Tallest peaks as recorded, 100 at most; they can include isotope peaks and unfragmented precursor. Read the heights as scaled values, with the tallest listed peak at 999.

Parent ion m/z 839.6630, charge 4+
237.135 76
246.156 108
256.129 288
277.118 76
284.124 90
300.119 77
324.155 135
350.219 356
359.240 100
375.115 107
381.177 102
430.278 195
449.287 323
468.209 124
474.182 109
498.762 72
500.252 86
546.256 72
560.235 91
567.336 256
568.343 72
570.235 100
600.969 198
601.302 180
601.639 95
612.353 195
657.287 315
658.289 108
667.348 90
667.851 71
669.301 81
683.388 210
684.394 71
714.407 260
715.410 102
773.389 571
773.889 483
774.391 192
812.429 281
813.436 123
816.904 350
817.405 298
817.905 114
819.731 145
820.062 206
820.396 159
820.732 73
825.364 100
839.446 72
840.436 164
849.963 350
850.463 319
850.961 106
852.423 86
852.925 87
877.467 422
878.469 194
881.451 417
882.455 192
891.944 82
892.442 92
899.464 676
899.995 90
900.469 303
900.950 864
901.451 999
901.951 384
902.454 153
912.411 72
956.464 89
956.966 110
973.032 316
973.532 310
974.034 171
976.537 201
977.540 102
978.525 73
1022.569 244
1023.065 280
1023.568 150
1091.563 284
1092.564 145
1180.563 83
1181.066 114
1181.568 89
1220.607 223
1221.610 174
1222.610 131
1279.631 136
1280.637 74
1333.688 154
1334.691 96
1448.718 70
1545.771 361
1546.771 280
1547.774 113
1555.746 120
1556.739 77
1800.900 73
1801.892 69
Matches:
#1 LVHVYAESPPEGFEPASPDLEDVYFHALAR: 99%
Modifications: none; Chemical formula: C155H223N37O47; Theoretical neutral mass: 3354.6197 Da; Error: +0.9 ppm; Explained intensity: 82%; Bond coverage: 23 of 29; Stretches of unproven order: L1-H3, P10-G12, F13-E14, A29-R30
Assigned peaks:
246.16  y2
359.24  y3
430.28  y4
567.34  y5
714.41  y6
877.47  y7
976.54  y8
1091.56  y9
1220.61  y10
1333.69  y11
667.35  y11++
1448.72  y12
1545.77  y13
773.39  y13++
816.90  y14++
852.42  y15++
1800.90  y16
900.95  y16++
600.97  y16+++
1180.56  y21++
819.73  y22+++
350.22  b3
449.29  b4
612.35  b5
683.39  b6
812.43  b7
899.46  b8
498.76  b9++
1279.63  b12
1555.75  b14
891.94  y16-H2O++
956.46  y17-H2O++
881.45  b8-H2O
237.14  int VH
256.13  int PAS
277.12  int FE
284.12  int PEG
300.12  int SPD
324.16  int PPE
381.18  int PPEG
468.21  int PASPD
560.24  int PEGFE
657.29  int PPEGFE
568.34  y5 13C
601.30  y16+++ 13C
601.64  y16+++ 13C2
658.29  int PPEGFE 13C
667.85  y11++ 13C
684.39  b6 13C
715.41  y6 13C
773.89  y13++ 13C
774.39  y13++ 13C2
813.44  b7 13C
817.41  y14++ 13C
817.91  y14++ 13C2
820.06  y22+++ 13C
820.40  y22+++ 13C2
820.73  y22+++ 13C3
852.93  y15++ 13C
878.47  y7 13C
882.46  b8-H2O 13C
892.44  y16-H2O++ 13C
900.47  b8 13C
901.45  y16++ 13C
901.95  y16++ 13C2
902.45  y16++ 13C3
956.97  y17-H2O++ 13C
977.54  y8 13C
1092.56  y9 13C
1181.07  y21++ 13C
1181.57  y21++ 13C2
1221.61  y10 13C
1222.61  y10 13C2
1280.64  b12 13C
1334.69  y11 13C
1546.77  y13 13C
1547.77  y13 13C2
1556.74  b14 13C
1801.89  y16 13C

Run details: The sample was sourced from Myxococcus xanthus DK 1622. The sample: strain: DK1622 derivative. The protease used was trypsin. Note that the instrument was Q Exactive.